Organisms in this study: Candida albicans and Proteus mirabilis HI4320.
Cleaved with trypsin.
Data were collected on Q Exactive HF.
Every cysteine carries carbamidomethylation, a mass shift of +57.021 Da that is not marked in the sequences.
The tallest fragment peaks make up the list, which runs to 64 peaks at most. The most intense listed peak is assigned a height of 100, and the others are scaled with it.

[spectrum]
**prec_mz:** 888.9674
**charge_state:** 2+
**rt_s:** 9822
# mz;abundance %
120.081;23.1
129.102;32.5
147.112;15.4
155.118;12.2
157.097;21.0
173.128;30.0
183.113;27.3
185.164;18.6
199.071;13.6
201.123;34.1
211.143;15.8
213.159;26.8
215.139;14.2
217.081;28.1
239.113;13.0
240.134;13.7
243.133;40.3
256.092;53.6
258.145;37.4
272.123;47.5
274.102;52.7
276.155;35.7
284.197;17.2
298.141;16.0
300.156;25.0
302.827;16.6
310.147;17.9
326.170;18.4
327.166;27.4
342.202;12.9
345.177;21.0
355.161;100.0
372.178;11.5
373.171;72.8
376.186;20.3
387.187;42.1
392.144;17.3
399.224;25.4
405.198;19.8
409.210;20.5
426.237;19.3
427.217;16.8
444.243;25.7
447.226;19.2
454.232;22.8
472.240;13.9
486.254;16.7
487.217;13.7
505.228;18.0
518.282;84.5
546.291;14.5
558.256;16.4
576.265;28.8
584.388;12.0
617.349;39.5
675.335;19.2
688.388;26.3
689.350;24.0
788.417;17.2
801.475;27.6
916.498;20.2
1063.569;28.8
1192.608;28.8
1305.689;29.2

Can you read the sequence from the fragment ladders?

The precursor's neutral mass is 1775.920 Da, given m/z 888.9674 and charge 2+.

y series, read from the C-terminus, starting from water plus a proton (19.018):
y1 147.112: +128.094 = K
y2 276.155: +129.043 = E
y3 405.198: +129.043 = E
y4 518.282: +113.084 = L/I
y5 617.349: +99.067 = V
y6 688.388: +71.039 = A
y7 801.475: +113.087 = L/I
y8 916.498: +115.023 = D
y9 1063.569: +147.071 = F
y10 1192.608: +129.039 = E
y11 1305.689: +113.081 = L/I
Difference between MH+ and the last y ion: 471.24 = an unassigned stretch

Here is the b series, read from the N-terminus and starting from a proton (1.007):
b 157.097: +156.090 = a gap that could be R, or G + V
b 272.123: +115.026 = D
b 373.171: +101.048 = T
b 472.240: +99.069 = V

Together the steps give [156.090 Da]DTVLEFDLAVLEEK, with each open stretch written as its mass. L is written for L/I.

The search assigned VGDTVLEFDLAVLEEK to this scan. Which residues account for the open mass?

The gap of 156.090 is VG, calculated 156.090.
Calculated mass 1775.919 Da; observed 1775.920 Da.

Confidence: secure, 99%
Fragment annotation: imm(F) = 120.081, a2 = 129.102, y1 = 147.112, b2 = 157.097, int TV-CO = 173.128, int TV-H2O = 183.113, int VL-CO = 185.164, int DT-H2O = 199.071, int TV = 201.123, int VL = 213.159, int LE-CO = 215.139, int DT = 217.081, int LE = 243.133, int GDT-H2O = 256.092, y2-H2O = 258.145, b3 = 272.123, int GDT = 274.102, y2 = 276.155, int LAV = 284.197, int DLA = 300.156, int VLE = 342.202, a4 = 345.177, b4-H2O = 355.161, int LEE = 372.178, b4 = 373.171, int FDL = 376.186, y3-H2O = 387.187, int EFD = 392.144, int DLAV = 399.224, y3 = 405.198, a5 = 444.243, int FDLA = 447.226, b5-H2O = 454.232, b5 = 472.240, int LEFD = 505.228, y4 = 518.282, y5 = 617.349, y6 = 688.388, y7 = 801.475, y8 = 916.498, y9 = 1063.569, y10 = 1192.608, y11 = 1305.689